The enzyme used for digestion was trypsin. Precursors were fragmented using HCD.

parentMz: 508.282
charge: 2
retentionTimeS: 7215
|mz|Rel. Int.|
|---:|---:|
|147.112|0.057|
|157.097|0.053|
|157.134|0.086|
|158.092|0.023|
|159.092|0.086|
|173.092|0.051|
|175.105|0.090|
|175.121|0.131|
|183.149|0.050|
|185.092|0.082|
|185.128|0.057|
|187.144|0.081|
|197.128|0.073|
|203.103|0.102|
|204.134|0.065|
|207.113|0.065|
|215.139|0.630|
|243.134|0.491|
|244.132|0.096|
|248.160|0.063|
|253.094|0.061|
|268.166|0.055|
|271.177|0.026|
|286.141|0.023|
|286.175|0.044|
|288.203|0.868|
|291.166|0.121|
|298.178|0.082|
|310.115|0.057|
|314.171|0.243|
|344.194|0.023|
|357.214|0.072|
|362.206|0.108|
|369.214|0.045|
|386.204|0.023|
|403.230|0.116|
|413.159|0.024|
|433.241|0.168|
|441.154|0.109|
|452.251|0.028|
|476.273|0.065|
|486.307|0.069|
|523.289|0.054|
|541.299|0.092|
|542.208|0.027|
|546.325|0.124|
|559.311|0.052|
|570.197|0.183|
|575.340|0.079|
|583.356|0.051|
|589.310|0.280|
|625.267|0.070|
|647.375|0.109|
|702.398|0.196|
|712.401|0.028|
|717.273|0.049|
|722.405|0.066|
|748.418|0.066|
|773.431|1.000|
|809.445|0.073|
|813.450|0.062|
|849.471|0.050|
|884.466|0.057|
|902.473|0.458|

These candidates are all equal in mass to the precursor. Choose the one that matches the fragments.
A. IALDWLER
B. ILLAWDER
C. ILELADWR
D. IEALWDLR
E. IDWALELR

D

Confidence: firm, 99%
Peak annotations: 157.134 internal AL-CO | 158.092 y(1)-NH3 | 159.092 imm W | 175.121 y(1) | 185.128 internal AL | 215.139 a(2) | 243.134 b(2) | 271.177 y(2)-NH3 | 286.175 a(3) | 288.203 y(2) | 314.171 b(3) | 386.204 y(3)-NH3 | 403.230 y(3) | 589.310 y(4) | 702.398 y(5) | 773.431 y(6) | 884.466 y(7)-H2O | 902.473 y(7)
Likely co-fragmented peptide: TTLTAAITTTLAASGK, 3+, precursor 507.62. Ions: 147.112 y(1) | 203.103 b(2) | 204.134 y(2) | 291.166 y(3) | 362.206 y(4) | 433.241 y(5) | 546.325 y(6) | 559.311 b(6) | 647.375 y(7) | 748.418 y(8) | 849.471 y(9)